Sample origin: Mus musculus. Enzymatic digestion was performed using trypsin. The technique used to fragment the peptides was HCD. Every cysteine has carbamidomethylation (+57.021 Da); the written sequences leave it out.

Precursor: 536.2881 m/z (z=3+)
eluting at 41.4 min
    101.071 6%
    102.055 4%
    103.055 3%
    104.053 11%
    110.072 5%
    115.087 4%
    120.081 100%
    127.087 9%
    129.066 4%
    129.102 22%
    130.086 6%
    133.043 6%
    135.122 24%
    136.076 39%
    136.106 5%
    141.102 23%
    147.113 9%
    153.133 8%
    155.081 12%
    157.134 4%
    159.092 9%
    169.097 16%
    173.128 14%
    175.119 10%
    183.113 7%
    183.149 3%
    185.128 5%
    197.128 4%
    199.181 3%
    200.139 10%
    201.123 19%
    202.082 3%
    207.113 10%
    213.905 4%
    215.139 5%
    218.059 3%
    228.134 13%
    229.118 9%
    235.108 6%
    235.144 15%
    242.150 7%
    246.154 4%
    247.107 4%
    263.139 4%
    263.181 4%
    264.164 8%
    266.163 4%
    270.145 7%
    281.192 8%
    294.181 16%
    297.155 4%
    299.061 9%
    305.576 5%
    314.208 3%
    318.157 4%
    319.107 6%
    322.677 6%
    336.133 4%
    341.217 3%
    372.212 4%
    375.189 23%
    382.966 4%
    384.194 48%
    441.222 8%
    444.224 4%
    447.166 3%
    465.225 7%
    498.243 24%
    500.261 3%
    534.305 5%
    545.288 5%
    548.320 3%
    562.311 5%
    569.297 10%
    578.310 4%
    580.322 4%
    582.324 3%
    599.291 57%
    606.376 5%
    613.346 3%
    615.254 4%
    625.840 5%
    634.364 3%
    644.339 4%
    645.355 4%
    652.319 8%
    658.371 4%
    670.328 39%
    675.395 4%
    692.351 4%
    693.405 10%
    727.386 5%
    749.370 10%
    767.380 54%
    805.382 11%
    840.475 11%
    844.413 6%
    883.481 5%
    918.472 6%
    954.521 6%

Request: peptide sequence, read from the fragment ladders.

With a charge of 3+, the precursor at m/z 536.2881 amounts to 1605.842 Da as a neutral molecule.

y series, read from the C-terminus, beginning at water plus a proton (19.018):
y1 153.133: +134.115 = K(+6.02)
y2 281.192: +128.059 = Q
y3 441.222: +160.030 = C(+57.02)
y4 498.243: +57.021 = G
y5 599.291: +101.048 = T
y6 670.328: +71.037 = A
y7 767.380: +97.052 = P
From the last y ion to the intact peptide (MH+): 839.47 = a gap, not read here

In the b series, reading runs from the N-terminus and begins at a proton (1.007):
b2 266.163: +265.156 = maybe H + K; order not shown
b(n) 606.376: +340.213 = a gap, not read here
b(n) 693.405: +87.029 = S
b(n) 840.475: +147.070 = F

That gives <265.156><340.213>SFPATGCQK[+6.0201]; these steps do not settle the rest.

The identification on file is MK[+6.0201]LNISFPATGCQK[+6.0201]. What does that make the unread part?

265.156 Da is MK[+6.0201], whose residues add up to 265.156.
340.213 Da is LNI, whose residues add up to 340.211.
Total: 1605.841 Da calculated, 1605.842 Da from the precursor.

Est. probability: 99%
Annotation: 153.133 y_1, 281.192 y_2, 441.222 y_3, 498.243 y_4, 599.291 y_5, 670.328 y_6, 767.380 y_7, 384.194 y_7++, 266.163 b_2, 606.376 b_5, 693.405 b_6, 840.475 b_7, 135.122 y_1-H2O, 136.106 y_1-NH3, 263.181 y_2-H2O, 264.164 y_2-NH3, 652.319 y_6-H2O, 749.370 y_7-H2O, 375.189 y_7-H2O++, 675.395 b_6-H2O, 141.102 int(PA-CO), 169.097 int(PA), 173.128 int(IS-CO), 183.113 int(IS-H2O), 200.139 int(LN-CO), 201.123 int(IS), 207.113 int(SF-CO), 218.059 int(GC), 228.134 int(LN), 235.108 int(SF), 270.145 int(PAT), 319.107 int(TGC), 341.217 int(LNI), 447.166 int(TGCQ), 615.254 int(PATGCQ), 101.071 Imm-Q, 104.053 Imm-M, 120.081 Imm-F, 133.043 Imm-C(cam)